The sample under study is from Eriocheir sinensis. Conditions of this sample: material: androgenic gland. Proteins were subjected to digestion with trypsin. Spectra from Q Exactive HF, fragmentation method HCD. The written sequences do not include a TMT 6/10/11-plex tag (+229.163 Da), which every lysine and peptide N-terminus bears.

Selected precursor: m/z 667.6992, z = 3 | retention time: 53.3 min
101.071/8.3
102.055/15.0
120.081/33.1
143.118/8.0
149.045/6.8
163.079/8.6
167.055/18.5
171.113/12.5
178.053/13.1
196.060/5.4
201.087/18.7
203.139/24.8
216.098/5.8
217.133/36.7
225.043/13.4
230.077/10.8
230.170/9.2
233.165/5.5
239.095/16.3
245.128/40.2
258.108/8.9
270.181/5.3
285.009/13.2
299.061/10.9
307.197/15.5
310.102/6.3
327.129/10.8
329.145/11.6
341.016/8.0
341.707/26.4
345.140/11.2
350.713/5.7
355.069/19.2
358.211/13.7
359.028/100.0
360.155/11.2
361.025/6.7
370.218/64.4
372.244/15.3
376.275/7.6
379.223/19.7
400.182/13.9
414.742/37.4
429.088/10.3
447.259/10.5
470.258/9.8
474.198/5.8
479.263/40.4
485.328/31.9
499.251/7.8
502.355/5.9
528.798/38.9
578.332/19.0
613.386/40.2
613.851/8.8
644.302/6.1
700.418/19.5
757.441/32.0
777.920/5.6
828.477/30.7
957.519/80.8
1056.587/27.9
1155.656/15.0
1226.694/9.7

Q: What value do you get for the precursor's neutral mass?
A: From (m/z − 1.00728) × 3 we get 2000.076 Da.

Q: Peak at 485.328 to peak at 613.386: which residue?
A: Measured gap 128.058 versus residue mass 128.059: a match to glutamine (Q).

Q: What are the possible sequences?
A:
1) AALQSGAEVVAVNDPFIA | confident, 99%

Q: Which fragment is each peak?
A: 203.139 (y2), 447.259 (y4), 372.244 (b2), 485.328 (b3), 613.386 (b4), 700.418 (b5), 757.441 (b6), 828.477 (b7), 957.519 (b8), 1056.587 (b9), 1155.656 (b10), 1226.694 (b11), 216.098 (internal SGA), 258.108 (internal GAE), 270.181 (internal VVA), 327.129 (internal NDP), 329.145 (internal VND), 345.140 (internal SGAE), 358.211 (internal PFI), 360.155 (internal DPF), 400.182 (internal AVND), 474.198 (internal NDPF), 101.071 (Imm-Q), 102.055 (Imm-E), 120.081 (Imm-F), 230.170 (cleaved tag)